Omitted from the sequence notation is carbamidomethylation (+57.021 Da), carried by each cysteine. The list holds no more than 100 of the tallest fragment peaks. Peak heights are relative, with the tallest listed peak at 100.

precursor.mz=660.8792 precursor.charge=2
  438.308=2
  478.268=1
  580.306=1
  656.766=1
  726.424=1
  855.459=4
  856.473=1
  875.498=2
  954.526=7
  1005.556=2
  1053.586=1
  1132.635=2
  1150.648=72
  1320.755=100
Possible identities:
  GIPVVEHK(hib)VEK	favoured
  GIPVVEHKVEK(hib)	outside chance
The peaks do not settle the modification site.
Fragment annotation under the best match: 1320.755 (precursor+) | 1150.648 (y9+) | 954.526 (y7+) | 855.459 (y6+) | 1132.635 (y9-H2O+) | 1053.586 (y8+) | 580.306 (VEHK(hib) internal)

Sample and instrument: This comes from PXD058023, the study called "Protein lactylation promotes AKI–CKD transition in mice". Sampled organism(s): Mus musculus. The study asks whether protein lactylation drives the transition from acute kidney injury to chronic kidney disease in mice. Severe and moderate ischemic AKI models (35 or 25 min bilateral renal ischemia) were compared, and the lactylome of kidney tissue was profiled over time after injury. Sample conditions: material: kidney. The peptides result from digestion with trypsin. Measured on timsTOF Pro. These are deconvoluted peaks, so an ion of higher charge, the precursor included, can appear at its 1+ m/z.